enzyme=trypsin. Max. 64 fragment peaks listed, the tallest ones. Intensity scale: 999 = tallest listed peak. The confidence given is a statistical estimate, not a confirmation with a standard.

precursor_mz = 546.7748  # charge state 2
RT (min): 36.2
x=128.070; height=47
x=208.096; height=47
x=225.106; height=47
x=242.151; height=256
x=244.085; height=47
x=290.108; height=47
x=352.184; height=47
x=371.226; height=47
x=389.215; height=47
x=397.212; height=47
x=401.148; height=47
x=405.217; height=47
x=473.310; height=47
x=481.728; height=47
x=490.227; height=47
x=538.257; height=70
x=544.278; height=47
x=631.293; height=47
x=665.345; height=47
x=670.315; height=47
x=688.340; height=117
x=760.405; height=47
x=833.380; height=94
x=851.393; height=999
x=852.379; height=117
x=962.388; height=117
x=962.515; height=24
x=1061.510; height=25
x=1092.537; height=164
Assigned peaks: 397.212: y3, 544.278: y4, 631.293: y5, 688.340: y6, 851.393: y7, 490.227: y8++, 242.151: b2, 405.217: b3, 670.315: y6-H2O, 833.380: y7-H2O, 962.388: y8-NH3, 481.728: y8-NH3++, 538.257: precursor-NH3++, 1092.537: precursor
Possible sequences: {"IQYGSFSYK": "confident"}
Molecular formula: C52H73N11O15 | Monoisotopic mass: 1091.5288 Da | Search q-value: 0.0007 | Observed mass: 1091.535 Da